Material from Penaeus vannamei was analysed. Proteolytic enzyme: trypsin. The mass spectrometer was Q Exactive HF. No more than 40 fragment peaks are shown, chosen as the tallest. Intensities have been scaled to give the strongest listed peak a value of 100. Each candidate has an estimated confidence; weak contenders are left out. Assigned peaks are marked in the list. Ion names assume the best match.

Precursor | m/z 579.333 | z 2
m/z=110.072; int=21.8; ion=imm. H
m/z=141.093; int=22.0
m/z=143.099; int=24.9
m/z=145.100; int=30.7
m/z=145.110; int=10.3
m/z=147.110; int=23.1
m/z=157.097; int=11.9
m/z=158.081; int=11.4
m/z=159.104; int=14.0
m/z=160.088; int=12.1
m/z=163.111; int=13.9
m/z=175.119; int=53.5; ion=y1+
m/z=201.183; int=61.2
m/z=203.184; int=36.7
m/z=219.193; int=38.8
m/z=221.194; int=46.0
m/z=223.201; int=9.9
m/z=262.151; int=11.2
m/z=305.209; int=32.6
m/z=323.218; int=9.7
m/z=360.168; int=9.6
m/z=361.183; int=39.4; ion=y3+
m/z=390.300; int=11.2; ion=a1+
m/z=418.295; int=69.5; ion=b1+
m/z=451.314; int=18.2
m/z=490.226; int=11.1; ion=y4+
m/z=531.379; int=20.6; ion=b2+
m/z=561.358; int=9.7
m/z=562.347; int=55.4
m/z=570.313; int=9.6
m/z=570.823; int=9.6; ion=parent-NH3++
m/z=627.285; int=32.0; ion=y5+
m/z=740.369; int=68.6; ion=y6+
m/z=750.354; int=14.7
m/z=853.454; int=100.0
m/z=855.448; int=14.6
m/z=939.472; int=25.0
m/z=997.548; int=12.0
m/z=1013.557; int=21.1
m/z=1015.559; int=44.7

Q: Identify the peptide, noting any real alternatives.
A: (itraq8)-IIHEGER
Chance of being right: 0.95

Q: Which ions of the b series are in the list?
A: b1 and b2.

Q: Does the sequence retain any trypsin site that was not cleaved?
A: It has none.

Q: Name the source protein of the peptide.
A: GOLD domain-containing protein (C7M84_006378, A0A3R7MFM8), residues 86 to 92.

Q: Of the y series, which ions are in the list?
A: y1, y3, y4, y5 and y6.